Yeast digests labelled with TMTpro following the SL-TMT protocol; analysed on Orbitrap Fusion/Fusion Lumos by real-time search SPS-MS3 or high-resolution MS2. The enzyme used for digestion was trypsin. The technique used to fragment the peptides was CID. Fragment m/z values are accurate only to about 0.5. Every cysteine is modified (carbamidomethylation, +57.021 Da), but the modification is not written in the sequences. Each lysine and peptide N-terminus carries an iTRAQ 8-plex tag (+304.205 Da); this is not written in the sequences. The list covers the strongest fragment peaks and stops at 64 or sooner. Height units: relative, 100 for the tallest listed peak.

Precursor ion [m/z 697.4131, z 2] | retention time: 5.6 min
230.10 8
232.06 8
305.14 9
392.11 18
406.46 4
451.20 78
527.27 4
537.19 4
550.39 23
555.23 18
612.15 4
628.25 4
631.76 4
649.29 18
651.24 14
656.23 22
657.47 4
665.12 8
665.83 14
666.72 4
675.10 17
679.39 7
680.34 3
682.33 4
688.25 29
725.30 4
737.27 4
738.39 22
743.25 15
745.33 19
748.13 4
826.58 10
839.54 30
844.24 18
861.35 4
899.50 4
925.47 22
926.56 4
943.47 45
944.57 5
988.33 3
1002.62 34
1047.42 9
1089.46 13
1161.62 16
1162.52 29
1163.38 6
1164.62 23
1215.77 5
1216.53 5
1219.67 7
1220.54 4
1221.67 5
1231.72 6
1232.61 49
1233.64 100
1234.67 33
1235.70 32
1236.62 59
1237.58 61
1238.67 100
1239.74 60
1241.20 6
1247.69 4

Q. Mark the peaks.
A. 392.11 [b1] | 451.20 [y1] | 527.27 [a2] | 537.19 [b2-H2O] | 550.39 [y2] | 555.23 [b2] | 628.25 [a3] | 651.24 [y3] | 656.23 [b3] | 688.25 [parent-H2O++] | 725.30 [b4-H2O] | 738.39 [y4] | 743.25 [b4] | 839.54 [y5] | 844.24 [b5] | 925.47 [b6-H2O] | 926.56 [b6-H2O iso1] | 943.47 [b6] | 944.57 [b6 iso1] | 1002.62 [y6]

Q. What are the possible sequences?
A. SYTSTVK
Certainty: 0.99

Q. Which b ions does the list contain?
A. b1, b2, b3, b4, b5 and b6.

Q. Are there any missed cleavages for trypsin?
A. The peptide contains none.